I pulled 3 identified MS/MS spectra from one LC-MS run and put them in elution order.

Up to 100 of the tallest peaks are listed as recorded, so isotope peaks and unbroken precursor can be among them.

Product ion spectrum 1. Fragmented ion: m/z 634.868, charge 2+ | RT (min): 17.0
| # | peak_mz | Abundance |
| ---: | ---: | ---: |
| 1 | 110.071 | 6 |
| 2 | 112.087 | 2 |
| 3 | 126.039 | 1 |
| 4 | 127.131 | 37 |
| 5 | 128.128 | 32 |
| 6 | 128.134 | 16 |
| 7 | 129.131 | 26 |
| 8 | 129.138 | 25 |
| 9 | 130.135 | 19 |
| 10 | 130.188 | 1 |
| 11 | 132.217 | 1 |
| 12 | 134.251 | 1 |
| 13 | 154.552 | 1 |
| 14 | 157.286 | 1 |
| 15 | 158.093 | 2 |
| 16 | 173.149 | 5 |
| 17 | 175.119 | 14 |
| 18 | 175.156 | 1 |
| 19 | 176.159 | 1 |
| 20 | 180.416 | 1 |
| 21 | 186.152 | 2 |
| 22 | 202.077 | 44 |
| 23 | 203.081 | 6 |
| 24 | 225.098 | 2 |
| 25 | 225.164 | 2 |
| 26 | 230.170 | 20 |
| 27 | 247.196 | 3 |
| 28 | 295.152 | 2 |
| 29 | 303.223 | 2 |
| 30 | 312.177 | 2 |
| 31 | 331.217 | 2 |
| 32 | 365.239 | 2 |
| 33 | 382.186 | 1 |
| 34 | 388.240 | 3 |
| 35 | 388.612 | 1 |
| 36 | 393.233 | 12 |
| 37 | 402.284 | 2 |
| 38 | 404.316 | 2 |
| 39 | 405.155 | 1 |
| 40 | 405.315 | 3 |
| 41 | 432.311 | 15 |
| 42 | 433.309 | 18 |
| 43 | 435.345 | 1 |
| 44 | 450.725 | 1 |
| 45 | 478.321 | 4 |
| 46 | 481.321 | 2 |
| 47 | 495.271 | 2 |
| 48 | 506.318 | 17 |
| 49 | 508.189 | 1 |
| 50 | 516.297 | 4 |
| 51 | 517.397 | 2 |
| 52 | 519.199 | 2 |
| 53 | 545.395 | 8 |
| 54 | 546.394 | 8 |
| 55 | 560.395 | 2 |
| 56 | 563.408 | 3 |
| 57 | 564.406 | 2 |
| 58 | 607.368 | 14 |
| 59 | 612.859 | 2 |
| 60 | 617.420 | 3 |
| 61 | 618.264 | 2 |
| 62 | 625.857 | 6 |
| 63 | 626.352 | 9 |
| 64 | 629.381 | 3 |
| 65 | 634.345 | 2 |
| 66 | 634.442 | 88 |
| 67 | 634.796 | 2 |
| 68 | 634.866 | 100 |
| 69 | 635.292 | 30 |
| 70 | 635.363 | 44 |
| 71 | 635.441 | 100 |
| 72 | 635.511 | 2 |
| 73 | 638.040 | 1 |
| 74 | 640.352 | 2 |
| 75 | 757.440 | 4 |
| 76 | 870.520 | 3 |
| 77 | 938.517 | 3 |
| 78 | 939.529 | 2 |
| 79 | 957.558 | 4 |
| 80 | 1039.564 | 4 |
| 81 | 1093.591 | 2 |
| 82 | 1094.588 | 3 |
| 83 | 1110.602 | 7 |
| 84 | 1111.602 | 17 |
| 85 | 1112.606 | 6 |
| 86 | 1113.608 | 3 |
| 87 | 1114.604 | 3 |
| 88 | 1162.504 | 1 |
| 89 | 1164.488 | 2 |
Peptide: (+229.16)-TGQLQLSHR, 0.99
Matched intensity: 45%
Peak assignments: 110.071 is imm. H, 112.087 is imm. R-NH3, 127.131 is reporter ion, 128.128 is reporter ion, 128.134 is reporter ion, 129.131 is reporter ion, 129.138 is reporter ion, 130.135 is reporter ion, 158.093 is y1-NH3, 175.119 is y1, 230.170 is intact tag, 295.152 is y2-NH3, 303.223 is a1, 312.177 is y2, 331.217 is b1, 382.186 is y3-NH3, 388.240 is b2, 495.271 is y4-NH3, 516.297 is b3, 625.857 is prec-H2O++, 626.352 is prec-NH3++, 629.381 is b4, 634.866 is prec++, 635.363 is prec++ isotope, 640.352 is y5, 757.440 is b5, 870.520 is b6, 938.517 is y8, 957.558 is b7

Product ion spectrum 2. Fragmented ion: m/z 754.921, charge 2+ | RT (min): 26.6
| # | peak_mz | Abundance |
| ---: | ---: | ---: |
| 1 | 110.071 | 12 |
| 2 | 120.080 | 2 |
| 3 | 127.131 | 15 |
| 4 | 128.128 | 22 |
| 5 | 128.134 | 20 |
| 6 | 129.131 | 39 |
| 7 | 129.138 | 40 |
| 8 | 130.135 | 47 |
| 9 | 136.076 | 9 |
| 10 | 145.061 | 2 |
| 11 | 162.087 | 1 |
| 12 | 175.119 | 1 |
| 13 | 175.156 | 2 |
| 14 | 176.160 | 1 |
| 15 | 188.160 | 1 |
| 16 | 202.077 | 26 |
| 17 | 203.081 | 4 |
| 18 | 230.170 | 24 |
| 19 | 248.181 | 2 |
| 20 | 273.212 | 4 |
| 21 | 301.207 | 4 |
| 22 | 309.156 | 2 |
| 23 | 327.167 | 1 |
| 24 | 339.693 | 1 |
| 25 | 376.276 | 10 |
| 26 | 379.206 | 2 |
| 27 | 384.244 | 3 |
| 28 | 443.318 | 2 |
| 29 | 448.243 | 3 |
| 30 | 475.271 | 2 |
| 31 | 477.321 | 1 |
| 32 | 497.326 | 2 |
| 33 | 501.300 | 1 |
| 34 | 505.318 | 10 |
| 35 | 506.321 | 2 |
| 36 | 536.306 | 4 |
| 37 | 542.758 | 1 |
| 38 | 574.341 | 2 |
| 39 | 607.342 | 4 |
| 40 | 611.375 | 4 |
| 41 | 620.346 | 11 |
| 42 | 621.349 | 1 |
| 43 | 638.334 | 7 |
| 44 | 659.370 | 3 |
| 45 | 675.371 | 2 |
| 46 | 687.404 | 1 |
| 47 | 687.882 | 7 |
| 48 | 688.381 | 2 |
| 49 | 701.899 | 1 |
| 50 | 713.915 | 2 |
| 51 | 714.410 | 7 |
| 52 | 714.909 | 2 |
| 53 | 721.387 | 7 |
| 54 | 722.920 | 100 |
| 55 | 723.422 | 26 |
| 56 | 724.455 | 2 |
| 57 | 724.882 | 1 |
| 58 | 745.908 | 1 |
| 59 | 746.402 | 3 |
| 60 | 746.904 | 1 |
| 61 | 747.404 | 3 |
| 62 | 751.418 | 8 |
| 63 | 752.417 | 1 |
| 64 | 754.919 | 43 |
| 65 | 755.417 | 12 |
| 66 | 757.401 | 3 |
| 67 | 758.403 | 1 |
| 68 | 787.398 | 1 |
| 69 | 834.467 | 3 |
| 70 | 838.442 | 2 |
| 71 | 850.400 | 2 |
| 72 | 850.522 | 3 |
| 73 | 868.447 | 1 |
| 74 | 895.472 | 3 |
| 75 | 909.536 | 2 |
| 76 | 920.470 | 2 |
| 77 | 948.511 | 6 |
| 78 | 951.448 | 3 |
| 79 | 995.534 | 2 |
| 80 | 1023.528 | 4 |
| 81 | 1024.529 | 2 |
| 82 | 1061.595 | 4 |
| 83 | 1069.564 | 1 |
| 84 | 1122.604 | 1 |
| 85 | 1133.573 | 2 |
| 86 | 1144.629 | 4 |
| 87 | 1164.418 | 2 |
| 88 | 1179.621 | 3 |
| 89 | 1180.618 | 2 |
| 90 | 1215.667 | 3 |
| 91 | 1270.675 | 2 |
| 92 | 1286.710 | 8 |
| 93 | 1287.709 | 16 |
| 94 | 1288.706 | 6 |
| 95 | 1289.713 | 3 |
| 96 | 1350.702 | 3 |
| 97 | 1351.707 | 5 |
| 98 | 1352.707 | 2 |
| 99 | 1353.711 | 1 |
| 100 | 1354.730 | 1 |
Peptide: (+229.16)-AM(+15.99)LNINAC(+57.02)K(+229.16), 0.90
Matched intensity: 67%
Peak assignments: 127.131 is reporter ion, 128.128 is reporter ion, 128.134 is reporter ion, 129.131 is reporter ion, 129.138 is reporter ion, 130.135 is reporter ion, 230.170 is intact tag, 273.212 is a1, 301.207 is b1, 376.276 is y1, 384.244 is b2-CH4SO, 448.243 is b2, 497.326 is b3-CH4SO, 536.306 is y2, 607.342 is y3, 611.375 is b4-CH4SO, 675.371 is b4, 721.387 is y4, 722.920 is prec-CH4SO++, 723.422 is prec-CH4SO++ isotope, 724.455 is b5-CH4SO, 745.908 is prec-H2O++, 746.402 is prec-NH3++, 746.904 is prec-NH3++ isotope, 747.404 is prec-NH3++ 2nd isotope, 754.919 is prec++, 755.417 is prec++ isotope, 834.467 is y5, 909.536 is b7-CH4SO, 948.511 is y6, 1061.595 is y7, 1069.564 is b8-CH4SO, 1133.573 is b8, 1144.629 is y8-CH4SO

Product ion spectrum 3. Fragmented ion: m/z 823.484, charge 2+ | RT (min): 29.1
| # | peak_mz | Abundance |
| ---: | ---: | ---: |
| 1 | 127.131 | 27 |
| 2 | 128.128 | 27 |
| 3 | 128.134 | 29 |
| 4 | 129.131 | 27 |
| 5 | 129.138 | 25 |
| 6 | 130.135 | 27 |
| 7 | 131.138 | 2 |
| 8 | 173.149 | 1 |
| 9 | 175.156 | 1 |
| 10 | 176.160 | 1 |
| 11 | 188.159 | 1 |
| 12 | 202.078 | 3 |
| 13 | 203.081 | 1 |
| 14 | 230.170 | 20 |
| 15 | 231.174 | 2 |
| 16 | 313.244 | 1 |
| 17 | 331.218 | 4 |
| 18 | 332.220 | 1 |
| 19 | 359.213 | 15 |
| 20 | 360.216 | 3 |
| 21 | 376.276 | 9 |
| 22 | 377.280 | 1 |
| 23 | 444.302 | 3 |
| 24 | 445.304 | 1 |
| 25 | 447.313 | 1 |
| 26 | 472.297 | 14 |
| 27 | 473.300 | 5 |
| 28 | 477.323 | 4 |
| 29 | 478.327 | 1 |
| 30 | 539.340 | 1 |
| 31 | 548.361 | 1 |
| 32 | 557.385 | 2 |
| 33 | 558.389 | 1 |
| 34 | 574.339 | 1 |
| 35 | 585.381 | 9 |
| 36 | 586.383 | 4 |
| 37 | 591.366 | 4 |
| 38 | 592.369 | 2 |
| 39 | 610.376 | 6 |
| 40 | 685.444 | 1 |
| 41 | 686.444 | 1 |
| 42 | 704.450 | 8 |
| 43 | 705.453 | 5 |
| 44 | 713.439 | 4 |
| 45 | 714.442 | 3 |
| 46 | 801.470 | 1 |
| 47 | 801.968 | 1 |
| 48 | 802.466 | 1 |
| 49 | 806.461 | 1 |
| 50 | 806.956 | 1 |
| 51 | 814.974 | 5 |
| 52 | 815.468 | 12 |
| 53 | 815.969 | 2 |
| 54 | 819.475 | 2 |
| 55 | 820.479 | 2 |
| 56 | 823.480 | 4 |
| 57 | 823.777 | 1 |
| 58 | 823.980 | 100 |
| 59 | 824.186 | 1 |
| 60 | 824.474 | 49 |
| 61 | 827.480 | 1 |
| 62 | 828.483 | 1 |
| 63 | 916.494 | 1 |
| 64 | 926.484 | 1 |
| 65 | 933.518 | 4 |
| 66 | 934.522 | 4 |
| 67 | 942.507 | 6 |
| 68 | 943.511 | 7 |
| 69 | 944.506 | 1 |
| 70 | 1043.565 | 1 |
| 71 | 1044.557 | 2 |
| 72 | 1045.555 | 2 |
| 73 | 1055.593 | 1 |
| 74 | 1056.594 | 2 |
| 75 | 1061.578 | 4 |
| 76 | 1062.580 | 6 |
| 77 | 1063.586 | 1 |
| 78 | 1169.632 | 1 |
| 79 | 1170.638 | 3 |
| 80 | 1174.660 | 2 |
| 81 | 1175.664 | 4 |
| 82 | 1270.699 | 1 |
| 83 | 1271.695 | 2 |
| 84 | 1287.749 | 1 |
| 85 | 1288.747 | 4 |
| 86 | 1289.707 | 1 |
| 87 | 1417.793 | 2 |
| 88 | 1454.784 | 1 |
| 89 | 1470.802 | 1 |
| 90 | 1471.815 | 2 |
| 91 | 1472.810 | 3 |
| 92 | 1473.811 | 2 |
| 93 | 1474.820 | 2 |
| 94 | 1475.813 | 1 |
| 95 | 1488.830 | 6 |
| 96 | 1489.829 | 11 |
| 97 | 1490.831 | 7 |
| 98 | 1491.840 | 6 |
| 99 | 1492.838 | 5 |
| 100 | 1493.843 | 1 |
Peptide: (+229.16)-ELIQNDLNTK(+229.16), 0.99
Matched intensity: 56%
Peak assignments: 127.131 is reporter ion, 128.128 is reporter ion, 128.134 is reporter ion, 129.131 is reporter ion, 129.138 is reporter ion, 130.135 is reporter ion, 131.138 is reporter ion, 230.170 is intact tag, 231.174 is intact tag isotope, 331.218 is a1, 332.220 is a1 isotope, 359.213 is b1, 360.216 is b1 isotope, 376.276 is y1, 377.280 is y1 isotope, 444.302 is a2, 445.304 is a2 isotope, 472.297 is b2, 473.300 is b2 isotope, 477.323 is y2, 478.327 is y2 isotope, 557.385 is a3, 558.389 is a3 isotope, 574.339 is y3-NH3, 585.381 is b3, 586.383 is b3 isotope, 591.366 is y3, 592.369 is y3 isotope, 685.444 is a4, 686.444 is y4-H2O, 704.450 is y4, 705.453 is y4 isotope, 713.439 is b4, 714.442 is b4 isotope, 801.470 is y5-H2O, 802.466 is y5-H2O isotope, 814.974 is prec-NH3++, 819.475 is y5, 820.479 is y5 isotope, 823.480 is prec++, 827.480 is b5, 828.483 is b5 isotope, 916.494 is y6-NH3, 933.518 is y6, 934.522 is y6 isotope, 942.507 is b6, 1043.565 is y7-H2O, 1044.557 is y7-NH3, 1045.555 is y7-NH3 isotope, 1055.593 is b7, 1061.578 is y7, 1169.632 is b8, 1174.660 is y8, 1287.749 is y9

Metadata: The sample was prepared from Chryseobacterium sp. P567. A doxycycline-degrading bacterium, Chryseobacterium sp. WX1, was studied to understand the molecular basis of doxycycline degradation. Cells were grown in triplicate in degradation medium with or without doxycycline (50 mg/L) for 24 h, and proteomes were compared by TMT-labelled quantitative proteomics, with the pooled TMT sample fractionated into 14 runs. Sample details: strain: WX1; material: cells; time: 24 h; medium: doxycycline degradation medium. Enzyme used for proteolysis: trypsin. MS2 spectra: HCD, acquired on Orbitrap Exploris 480.